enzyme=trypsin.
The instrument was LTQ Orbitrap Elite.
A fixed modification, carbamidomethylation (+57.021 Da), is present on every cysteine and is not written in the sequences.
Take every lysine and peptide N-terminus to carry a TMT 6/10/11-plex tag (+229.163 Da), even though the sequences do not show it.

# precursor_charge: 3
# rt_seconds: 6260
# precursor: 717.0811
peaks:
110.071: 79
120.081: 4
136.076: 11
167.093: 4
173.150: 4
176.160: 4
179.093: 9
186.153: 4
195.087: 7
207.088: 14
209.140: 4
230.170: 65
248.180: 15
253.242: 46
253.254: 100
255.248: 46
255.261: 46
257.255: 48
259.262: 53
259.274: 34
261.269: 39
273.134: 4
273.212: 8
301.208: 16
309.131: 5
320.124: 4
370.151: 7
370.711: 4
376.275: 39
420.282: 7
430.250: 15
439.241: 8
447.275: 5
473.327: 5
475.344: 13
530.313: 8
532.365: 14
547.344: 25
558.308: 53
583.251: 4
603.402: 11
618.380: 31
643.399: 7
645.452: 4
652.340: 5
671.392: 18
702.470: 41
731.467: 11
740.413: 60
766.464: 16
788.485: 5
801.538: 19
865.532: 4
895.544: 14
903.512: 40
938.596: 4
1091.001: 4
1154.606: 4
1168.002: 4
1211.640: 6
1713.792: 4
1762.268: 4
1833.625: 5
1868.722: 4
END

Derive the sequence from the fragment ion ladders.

From precursor m/z 717.0811 and charge 3+, the neutral mass comes to 2148.221 Da.

In the y series, reading runs from the C-terminus and begins at water plus a proton (19.018):
y1 376.275: +357.257 = K(+229.16)
y2 475.344: +99.069 = V
y3 532.365: +57.021 = G
y4 645.452: +113.087 = L/I
y5 702.470: +57.018 = G
y6 801.538: +99.068 = V
y7 938.596: +137.058 = H
Mass difference, last y ion to MH+: 1210.63 = an unassigned stretch

b ladder, starting at 1.007 for a proton, read from the N-terminus:
b1 301.208: +300.201 = A with the terminal +229.16
b3 547.344: +246.136 = a gap that could be F + V
b4 618.380: +71.036 = A
b5 731.467: +113.087 = L/I
b6 788.485: +57.018 = G
b7 903.512: +115.027 = D
b9 1154.606: +251.094 = a gap that could be H + N
b10 1211.640: +57.034 = G

Putting the steps together: A(246.136 Da)ALGD(251.094 Da)GHVGLGVK. This is not a full sequence. L stands for leucine or isoleucine, which have the same mass.

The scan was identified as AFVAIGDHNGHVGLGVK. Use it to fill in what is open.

246.136: FV, 246.137 by calculation
251.094: HN, 251.102 by calculation
Total: 2148.221 Da calculated, 2148.221 Da from the precursor.

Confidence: 99%
Ions assigned: 110.071: immonium H, 120.081: immonium F, 230.170: cleaved tag, 273.212: a1, 301.208: b1, 309.131: int HNG, 376.275: y1, 420.282: a2, 475.344: y2, 532.365: y3, 547.344: b3, 618.380: b4, 645.452: y4, 702.470: y5, 731.467: b5, 788.485: b6, 801.538: y6, 903.512: b7, 938.596: y7, 1154.606: b9, 1211.640: b10